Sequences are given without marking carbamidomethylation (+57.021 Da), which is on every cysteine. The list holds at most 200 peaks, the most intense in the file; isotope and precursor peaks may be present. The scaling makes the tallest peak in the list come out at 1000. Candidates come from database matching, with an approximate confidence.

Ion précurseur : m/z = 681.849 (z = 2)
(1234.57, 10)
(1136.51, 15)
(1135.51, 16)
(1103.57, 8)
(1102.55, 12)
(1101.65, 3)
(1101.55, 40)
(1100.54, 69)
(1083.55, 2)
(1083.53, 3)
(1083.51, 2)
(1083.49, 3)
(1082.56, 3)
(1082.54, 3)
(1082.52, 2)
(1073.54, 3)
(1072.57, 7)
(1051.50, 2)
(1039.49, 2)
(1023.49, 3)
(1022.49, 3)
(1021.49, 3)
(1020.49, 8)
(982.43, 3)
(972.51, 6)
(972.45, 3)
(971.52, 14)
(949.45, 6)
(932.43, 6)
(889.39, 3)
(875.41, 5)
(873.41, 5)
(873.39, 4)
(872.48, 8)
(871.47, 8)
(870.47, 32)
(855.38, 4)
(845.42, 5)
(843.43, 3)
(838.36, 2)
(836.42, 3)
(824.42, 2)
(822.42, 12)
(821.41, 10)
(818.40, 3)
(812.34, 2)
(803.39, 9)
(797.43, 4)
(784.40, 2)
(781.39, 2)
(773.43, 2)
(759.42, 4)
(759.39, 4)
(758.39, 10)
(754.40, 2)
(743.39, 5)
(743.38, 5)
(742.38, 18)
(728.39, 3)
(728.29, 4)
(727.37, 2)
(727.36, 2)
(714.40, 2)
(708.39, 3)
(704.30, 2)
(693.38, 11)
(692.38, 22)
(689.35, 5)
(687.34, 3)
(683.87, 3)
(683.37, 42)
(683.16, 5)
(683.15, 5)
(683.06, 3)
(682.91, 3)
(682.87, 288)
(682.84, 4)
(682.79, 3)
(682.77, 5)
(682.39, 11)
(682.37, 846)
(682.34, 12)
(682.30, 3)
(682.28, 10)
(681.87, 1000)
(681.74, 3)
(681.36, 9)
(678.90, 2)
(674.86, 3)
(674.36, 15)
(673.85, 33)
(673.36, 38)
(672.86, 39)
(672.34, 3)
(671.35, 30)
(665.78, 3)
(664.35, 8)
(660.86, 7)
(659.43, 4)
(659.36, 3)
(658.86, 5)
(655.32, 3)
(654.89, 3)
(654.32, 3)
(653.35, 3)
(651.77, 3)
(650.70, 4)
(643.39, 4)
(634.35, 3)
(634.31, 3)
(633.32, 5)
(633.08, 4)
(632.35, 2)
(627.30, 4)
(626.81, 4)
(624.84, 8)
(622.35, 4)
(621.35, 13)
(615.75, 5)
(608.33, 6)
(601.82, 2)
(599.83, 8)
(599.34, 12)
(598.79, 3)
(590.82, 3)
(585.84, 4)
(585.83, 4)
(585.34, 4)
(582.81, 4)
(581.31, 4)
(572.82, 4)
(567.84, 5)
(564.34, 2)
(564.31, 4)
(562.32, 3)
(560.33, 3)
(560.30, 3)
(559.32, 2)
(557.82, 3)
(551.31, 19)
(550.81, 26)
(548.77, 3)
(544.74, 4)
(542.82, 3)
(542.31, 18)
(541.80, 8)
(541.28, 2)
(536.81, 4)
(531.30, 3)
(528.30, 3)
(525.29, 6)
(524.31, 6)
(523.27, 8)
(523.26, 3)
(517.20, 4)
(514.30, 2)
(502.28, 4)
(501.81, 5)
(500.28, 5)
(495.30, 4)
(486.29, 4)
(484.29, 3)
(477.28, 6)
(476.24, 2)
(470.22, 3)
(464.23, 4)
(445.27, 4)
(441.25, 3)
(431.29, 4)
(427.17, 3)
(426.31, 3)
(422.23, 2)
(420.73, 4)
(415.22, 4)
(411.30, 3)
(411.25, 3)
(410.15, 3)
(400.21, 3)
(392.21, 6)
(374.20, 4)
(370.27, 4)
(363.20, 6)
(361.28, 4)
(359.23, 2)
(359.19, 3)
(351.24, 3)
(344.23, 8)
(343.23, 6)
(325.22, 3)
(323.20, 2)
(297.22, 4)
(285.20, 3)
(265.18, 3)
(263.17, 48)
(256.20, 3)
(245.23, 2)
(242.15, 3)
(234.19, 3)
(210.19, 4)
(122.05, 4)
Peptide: KVDAQEAKTEPF (0.99)
Explained intensity: 15%; Cleavages seen: 11 of 11; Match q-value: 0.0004; Source protein: A-kinase anchor protein 12 (AKAP12, Q02952); Protein positions: 1095-1106; Measured neutral mass: 1361.683 Da
Assigned peaks: 263.17 y2, 392.21 y3, 621.35 y5, 692.38 y6, 821.41 y7, 949.45 y8, 1020.49 y9, 1135.51 y10, 1234.57 y11, 343.23 b3, 542.31 b5, 671.35 b6, 742.38 b7, 870.47 b8, 971.52 b9, 1100.54 b10, 550.81 b10 2+, 599.34 b11 2+, 374.20 y3-H2O, 803.39 y7-H2O, 932.43 y8-NH3, 210.19 b2-H2O, 325.22 b3-H2O, 525.29 b5-NH3, 653.35 b6-H2O, 654.32 b6-NH3, 1082.54 b10-H2O, 1083.53 b10-NH3, 514.30 a5, 1072.57 a10, 672.86 precursor-H2O 2+, 622.35 y5 isotope, 672.34 b6 isotope, 693.38 y6 isotope, 743.38 b7 isotope, 871.47 b8 isotope, 972.45 b9 isotope, 1021.49 y9 isotope, 1101.55 b10 isotope

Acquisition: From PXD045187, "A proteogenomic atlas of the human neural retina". This one is from Homo sapiens. Experimental condition: material: neural retina; clinical group: healthy (no visual impairment). Protein digestion was performed with chymotrypsin. MS instrument: timsTOF Pro 2. MS2 resolution: low (0.5 m/z tolerance).